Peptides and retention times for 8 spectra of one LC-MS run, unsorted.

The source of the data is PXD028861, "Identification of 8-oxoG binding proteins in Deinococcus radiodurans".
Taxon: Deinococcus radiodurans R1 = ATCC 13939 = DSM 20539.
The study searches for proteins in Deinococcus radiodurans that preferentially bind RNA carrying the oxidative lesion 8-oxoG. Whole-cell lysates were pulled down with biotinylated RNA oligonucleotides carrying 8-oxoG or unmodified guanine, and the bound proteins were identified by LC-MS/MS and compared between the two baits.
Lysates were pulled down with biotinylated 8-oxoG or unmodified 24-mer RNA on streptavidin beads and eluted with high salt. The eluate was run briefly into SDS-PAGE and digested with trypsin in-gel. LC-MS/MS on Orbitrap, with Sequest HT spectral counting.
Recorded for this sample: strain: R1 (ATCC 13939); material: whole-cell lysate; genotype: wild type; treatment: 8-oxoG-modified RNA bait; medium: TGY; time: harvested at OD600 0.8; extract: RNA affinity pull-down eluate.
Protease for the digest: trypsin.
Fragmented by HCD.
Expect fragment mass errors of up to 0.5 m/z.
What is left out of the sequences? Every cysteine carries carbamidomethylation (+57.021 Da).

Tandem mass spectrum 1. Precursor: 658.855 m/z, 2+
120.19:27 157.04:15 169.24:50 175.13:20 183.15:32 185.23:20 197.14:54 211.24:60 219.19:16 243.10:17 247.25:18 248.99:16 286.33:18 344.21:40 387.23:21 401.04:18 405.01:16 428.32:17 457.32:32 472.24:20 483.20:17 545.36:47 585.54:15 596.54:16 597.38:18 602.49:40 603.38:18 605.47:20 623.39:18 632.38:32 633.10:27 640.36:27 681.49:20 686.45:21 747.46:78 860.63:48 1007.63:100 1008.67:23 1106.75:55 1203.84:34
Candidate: IPVFLDSPMAAR, firm
Peak annotations:
120.19 27 imm(F)
157.04 15 ?
169.24 50 ?
175.13 20 y1
183.15 32 a2
185.23 20 ?
197.14 54 ?
211.24 60 b2
219.19 16 ?
243.10 17 ?
247.25 18 ?
248.99 16 ?
286.33 18 ?
344.21 40 ?
387.23 21 ?
401.04 18 ?
405.01 16 ?
428.32 17 ?
457.32 32 b4
472.24 20 ?
483.20 17 ?
545.36 47 y5
585.54 15 ?
596.54 16 ?
597.38 18 ?
602.49 40 y11++
603.38 18 ?
605.47 20 ?
623.39 18 ?
632.38 32 y6
633.10 27 ?
640.36 27 ?
681.49 20 ?
686.45 21 ?
747.46 78 y7
860.63 48 y8
1007.63 100 y9
1008.67 23 y9 isotope
1106.75 55 y10
1203.84 34 y11
RT (min): 83.5

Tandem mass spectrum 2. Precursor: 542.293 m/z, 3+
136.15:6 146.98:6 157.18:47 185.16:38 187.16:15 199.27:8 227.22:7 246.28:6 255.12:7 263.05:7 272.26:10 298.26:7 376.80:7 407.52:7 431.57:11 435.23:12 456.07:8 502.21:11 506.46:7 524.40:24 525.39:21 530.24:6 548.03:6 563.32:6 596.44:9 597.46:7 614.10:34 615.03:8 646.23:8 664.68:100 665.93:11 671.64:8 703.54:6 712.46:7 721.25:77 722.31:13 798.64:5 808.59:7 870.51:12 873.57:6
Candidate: ALITTEEDRAPGVPR, firm
Peak annotations:
136.15 6 ?
146.98 6 ?
157.18 47 a2 or y1-H2O
185.16 38 b2
187.16 15 ?
199.27 8 ?
227.22 7 ?
246.28 6 ?
255.12 7 y2-NH3
263.05 7 ?
272.26 10 y2
298.26 7 b3
376.80 7 y7++
407.52 7 ?
431.57 11 ?
435.23 12 ?
456.07 8 ?
502.21 11 ?
506.46 7 b9-H2O++
524.40 24 ?
525.39 21 ?
530.24 6 ?
548.03 6 ?
563.32 6 y10++
596.44 9 y6
597.46 7 ?
614.10 34 y11++
615.03 8 ?
646.23 8 ?
664.68 100 y12++
665.93 11 ?
671.64 8 ?
703.54 6 ?
712.46 7 ?
721.25 77 y13++
722.31 13 ?
798.64 5 ?
808.59 7 ?
870.51 12 ?
873.57 6 b8
RT (min): 50.2

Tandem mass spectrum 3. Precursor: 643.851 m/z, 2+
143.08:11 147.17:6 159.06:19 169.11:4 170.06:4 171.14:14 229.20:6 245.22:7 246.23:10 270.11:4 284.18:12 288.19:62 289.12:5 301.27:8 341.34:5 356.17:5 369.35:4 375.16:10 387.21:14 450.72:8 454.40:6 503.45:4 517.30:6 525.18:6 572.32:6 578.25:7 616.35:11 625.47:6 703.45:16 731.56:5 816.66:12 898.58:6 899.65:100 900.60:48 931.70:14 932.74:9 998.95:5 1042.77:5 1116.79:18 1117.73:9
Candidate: VAGQDLTVQEVK, firm
Peak annotations:
143.08 11 a2
147.17 6 y1
159.06 19 ?
169.11 4 ?
170.06 4 ?
171.14 14 b2
229.20 6 y2-NH3
245.22 7 ?
246.23 10 y2
270.11 4 ?
284.18 12 ?
288.19 62 ?
289.12 5 ?
301.27 8 ?
341.34 5 ?
356.17 5 b4
369.35 4 ?
375.16 10 y3
387.21 14 ?
450.72 8 ?
454.40 6 b5-NH3
503.45 4 y4
517.30 6 ?
525.18 6 ?
572.32 6 ?
578.25 7 ?
616.35 11 ?
625.47 6 ?
703.45 16 y6
731.56 5 ?
816.66 12 y7
898.58 6 ?
899.65 100 ?
900.60 48 ?
931.70 14 y8
932.74 9 y8 isotope
998.95 5 ?
1042.77 5 ?
1116.79 18 y10
1117.73 9 y10 isotope
RT (min): 44.9

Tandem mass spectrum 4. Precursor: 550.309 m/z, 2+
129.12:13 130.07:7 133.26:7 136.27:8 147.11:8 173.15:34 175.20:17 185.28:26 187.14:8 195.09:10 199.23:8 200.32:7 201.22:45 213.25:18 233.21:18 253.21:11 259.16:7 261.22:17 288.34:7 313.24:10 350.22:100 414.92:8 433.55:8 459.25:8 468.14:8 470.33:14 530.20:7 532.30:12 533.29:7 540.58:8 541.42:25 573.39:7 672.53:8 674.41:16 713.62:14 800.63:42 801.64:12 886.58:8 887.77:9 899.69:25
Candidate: SLVSGDAPVVR, firm
Peak annotations:
129.12 13 ?
130.07 7 ?
133.26 7 ?
136.27 8 ?
147.11 8 ?
173.15 34 a2
175.20 17 y1
185.28 26 ?
187.14 8 ?
195.09 10 ?
199.23 8 ?
200.32 7 ?
201.22 45 b2
213.25 18 ?
233.21 18 ?
253.21 11 ?
259.16 7 ?
261.22 17 ?
288.34 7 ?
313.24 10 ?
350.22 100 ?
414.92 8 ?
433.55 8 ?
459.25 8 ?
468.14 8 ?
470.33 14 y4
530.20 7 ?
532.30 12 ?
533.29 7 ?
540.58 8 ?
541.42 25 ?
573.39 7 ?
672.53 8 ?
674.41 16 ?
713.62 14 y7
800.63 42 y8
801.64 12 y8 isotope
886.58 8 ?
887.77 9 ?
899.69 25 y9
RT (min): 47.8

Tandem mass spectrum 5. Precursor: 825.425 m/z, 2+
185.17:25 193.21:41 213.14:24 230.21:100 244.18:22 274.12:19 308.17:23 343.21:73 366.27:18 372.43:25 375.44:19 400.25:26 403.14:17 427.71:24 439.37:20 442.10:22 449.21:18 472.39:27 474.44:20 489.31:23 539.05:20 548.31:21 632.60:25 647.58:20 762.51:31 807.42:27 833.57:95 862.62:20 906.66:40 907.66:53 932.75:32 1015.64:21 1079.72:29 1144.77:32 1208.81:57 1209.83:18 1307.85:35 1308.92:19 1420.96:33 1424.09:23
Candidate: TQLVEM(ox)VADQTGLTK, firm
Peak annotations:
185.17 25 ?
193.21 41 ?
213.14 24 b2-NH3
230.21 100 b2
244.18 22 ?
274.12 19 ?
308.17 23 ?
343.21 73 b3
366.27 18 ?
372.43 25 ?
375.44 19 ?
400.25 26 y4-H2O
403.14 17 ?
427.71 24 ?
439.37 20 ?
442.10 22 ?
449.21 18 ?
472.39 27 ?
474.44 20 ?
489.31 23 ?
539.05 20 ?
548.31 21 ?
632.60 25 ?
647.58 20 y6
762.51 31 y7
807.42 27 ?
833.57 95 y8
862.62 20 ?
906.66 40 ?
907.66 53 ?
932.75 32 y9
1015.64 21 ?
1079.72 29 y10
1144.77 32 ?
1208.81 57 y11
1209.83 18 y11 isotope
1307.85 35 y12
1308.92 19 y12 isotope
1420.96 33 y13
1424.09 23 ?
RT (min): 77.2

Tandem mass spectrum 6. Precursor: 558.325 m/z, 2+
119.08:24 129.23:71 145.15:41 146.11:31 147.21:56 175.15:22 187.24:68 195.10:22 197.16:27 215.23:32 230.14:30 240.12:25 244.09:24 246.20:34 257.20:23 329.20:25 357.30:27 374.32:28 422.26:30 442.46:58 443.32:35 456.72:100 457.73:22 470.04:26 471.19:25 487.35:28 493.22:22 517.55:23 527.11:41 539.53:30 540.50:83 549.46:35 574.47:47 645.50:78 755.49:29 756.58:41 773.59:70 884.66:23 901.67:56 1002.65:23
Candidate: LTQQASLQVK, firm
Peak annotations:
119.08 24 ?
129.23 71 y1-H2O
145.15 41 ?
146.11 31 ?
147.21 56 y1
175.15 22 ?
187.24 68 a2
195.10 22 ?
197.16 27 b2-H2O
215.23 32 b2
230.14 30 ?
240.12 25 ?
244.09 24 ?
246.20 34 y2
257.20 23 ?
329.20 25 ?
357.30 27 y3-NH3
374.32 28 y3
422.26 30 ?
442.46 58 ?
443.32 35 ?
456.72 100 ?
457.73 22 ?
470.04 26 ?
471.19 25 ?
487.35 28 y4
493.22 22 ?
517.55 23 ?
527.11 41 ?
539.53 30 ?
540.50 83 ?
549.46 35 precursor-H2O++
574.47 47 y5
645.50 78 y6
755.49 29 y7-H2O
756.58 41 ?
773.59 70 y7
884.66 23 y8-NH3
901.67 56 y8
1002.65 23 y9
RT (min): 33.3

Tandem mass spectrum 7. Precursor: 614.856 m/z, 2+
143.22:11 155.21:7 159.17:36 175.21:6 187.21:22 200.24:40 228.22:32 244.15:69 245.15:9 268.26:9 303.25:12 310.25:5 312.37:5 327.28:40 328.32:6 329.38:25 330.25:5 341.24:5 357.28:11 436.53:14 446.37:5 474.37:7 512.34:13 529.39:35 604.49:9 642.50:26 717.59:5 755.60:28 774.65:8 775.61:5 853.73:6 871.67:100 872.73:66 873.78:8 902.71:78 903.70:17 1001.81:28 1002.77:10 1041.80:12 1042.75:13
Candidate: NLVFIIPEQR, firm
Peak annotations:
143.22 11 ?
155.21 7 ?
159.17 36 ?
175.21 6 y1
187.21 22 ?
200.24 40 a2
228.22 32 b2
244.15 69 ?
245.15 9 ?
268.26 9 ?
303.25 12 y2
310.25 5 b3-NH3
312.37 5 ?
327.28 40 b3
328.32 6 ?
329.38 25 ?
330.25 5 ?
341.24 5 ?
357.28 11 ?
436.53 14 ?
446.37 5 a4
474.37 7 b4
512.34 13 y4-NH3
529.39 35 y4
604.49 9 ?
642.50 26 y5
717.59 5 ?
755.60 28 y6
774.65 8 ?
775.61 5 ?
853.73 6 ?
871.67 100 ?
872.73 66 ?
873.78 8 ?
902.71 78 y7
903.70 17 y7 isotope
1001.81 28 y8
1002.77 10 y8 isotope
1041.80 12 ?
1042.75 13 ?
RT (min): 84.1

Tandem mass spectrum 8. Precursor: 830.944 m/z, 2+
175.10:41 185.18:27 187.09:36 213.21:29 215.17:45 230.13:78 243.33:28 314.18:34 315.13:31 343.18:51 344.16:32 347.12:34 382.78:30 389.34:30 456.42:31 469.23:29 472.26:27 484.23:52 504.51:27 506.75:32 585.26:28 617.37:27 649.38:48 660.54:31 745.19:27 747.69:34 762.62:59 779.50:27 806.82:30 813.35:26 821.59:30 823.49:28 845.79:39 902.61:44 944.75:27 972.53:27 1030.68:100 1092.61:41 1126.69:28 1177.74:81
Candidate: DVVAVFGAGPVGQFAAR, firm
Peak annotations:
175.10 41 y1
185.18 27 ?
187.09 36 a2
213.21 29 ?
215.17 45 b2
230.13 78 ?
243.33 28 ?
314.18 34 b3
315.13 31 ?
343.18 51 ?
344.16 32 ?
347.12 34 ?
382.78 30 ?
389.34 30 ?
456.42 31 ?
469.23 29 ?
472.26 27 ?
484.23 52 b5
504.51 27 ?
506.75 32 ?
585.26 28 ?
617.37 27 ?
649.38 48 y6
660.54 31 ?
745.19 27 ?
747.69 34 ?
762.62 59 ?
779.50 27 ?
806.82 30 ?
813.35 26 ?
821.59 30 ?
823.49 28 ?
845.79 39 y8
902.61 44 y9
944.75 27 ?
972.53 27 ?
1030.68 100 y11
1092.61 41 ?
1126.69 28 ?
1177.74 81 y12
RT (min): 96.8